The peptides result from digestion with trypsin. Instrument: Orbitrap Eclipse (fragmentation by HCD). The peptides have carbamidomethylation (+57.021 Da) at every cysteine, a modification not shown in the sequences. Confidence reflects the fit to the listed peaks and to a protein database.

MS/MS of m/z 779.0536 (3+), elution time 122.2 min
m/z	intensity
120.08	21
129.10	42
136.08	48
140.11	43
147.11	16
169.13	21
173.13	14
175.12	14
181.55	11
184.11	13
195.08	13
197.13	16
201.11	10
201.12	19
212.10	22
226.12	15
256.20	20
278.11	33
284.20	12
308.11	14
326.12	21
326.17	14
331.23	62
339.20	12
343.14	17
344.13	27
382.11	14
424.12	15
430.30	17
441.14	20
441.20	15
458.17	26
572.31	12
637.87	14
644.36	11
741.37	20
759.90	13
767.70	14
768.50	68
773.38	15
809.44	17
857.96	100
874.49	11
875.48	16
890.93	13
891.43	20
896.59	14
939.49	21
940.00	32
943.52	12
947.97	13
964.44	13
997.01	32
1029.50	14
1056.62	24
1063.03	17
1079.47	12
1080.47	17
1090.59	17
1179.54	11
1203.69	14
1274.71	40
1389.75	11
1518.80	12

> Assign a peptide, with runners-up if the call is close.
* NPMDYPVEDAFCKPQLVK(+56.03)K | 0.90

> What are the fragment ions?
F immonium (120.08), y1-H2O (129.10), Y immonium (136.08), y1 (147.11), internal PV-CO (169.13), a2 (184.11), b2-NH3 (195.08), internal PV (197.13), b2 (212.10), internal PQ (226.12), internal VK(+56.03)-CO (256.20), internal VK(+56.03) (284.20), internal FC (308.11), b3-NH3 (326.12), internal PVE (326.17), y2 (331.23), internal PQL (339.20), b3 (343.14), internal PMD (344.13), y3 (430.30), b4-NH3 (441.14), internal PVED (441.20), b4 (458.17), y10^2 (637.87), y12^2 (759.90), y6 (768.50), precursor-NH3^3 (773.38), y13^2 (809.44), y14^2 (857.96), y7 (896.59), y15^2 (939.49), y15^2 isotope (940.00), y16^2 (997.01), y8 (1056.62), y9 (1203.69), y11 (1389.75), y12 (1518.80)

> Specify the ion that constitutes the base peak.
Ion y14^2 is the peak at m/z 857.96: the last 14 residues (PVEDAFCKPQLVKK), charge 2+.

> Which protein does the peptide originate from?
Retinoic acid-induced protein 3 (GPRC5A, Q8NFJ5, Homo sapiens), residues 273 to 291.

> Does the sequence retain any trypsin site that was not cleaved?
None.

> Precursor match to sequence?
That is an error of +0.1 ppm, since the calculated m/z is 779.0536.